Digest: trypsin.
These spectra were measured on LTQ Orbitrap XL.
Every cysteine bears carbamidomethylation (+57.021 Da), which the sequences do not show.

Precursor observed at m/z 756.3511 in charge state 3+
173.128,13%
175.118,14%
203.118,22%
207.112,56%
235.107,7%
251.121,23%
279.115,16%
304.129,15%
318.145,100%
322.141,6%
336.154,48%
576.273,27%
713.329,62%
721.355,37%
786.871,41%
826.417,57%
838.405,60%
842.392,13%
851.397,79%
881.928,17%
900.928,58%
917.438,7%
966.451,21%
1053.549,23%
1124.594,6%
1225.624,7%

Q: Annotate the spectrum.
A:
| m/z | ion |
|---|---|
| 175.118 | y1 |
| 251.121 | internal FM-28 |
| 279.115 | internal FM |
| 318.145 | b3-18 |
| 336.154 | b3 |
| 576.273 | y5 |
| 713.329 | y6 |
| 721.355 | y13(2+) |
| 786.871 | y14(2+) |
| 826.417 | y7 |
| 842.392 | y15-18(2+) |
| 851.397 | y15(2+) |
| 900.928 | y16(2+) |
| 966.451 | y17(2+) |
| 1053.549 | y9 |
| 1225.624 | y11 |

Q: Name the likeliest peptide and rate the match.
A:
* STFMVEMSETANILHNATDR (0.99)

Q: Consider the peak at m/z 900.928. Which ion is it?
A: m/z 900.928 is due to y16(2+), that is, the last 16 residues (VEMSETANILHNATDR), charge 2+.

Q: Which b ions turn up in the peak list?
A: b3.

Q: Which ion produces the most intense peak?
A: It is b3-18 at m/z 318.145: the first 3 residues (STF), charge 1+ after loss of water.

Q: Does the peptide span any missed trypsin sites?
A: No.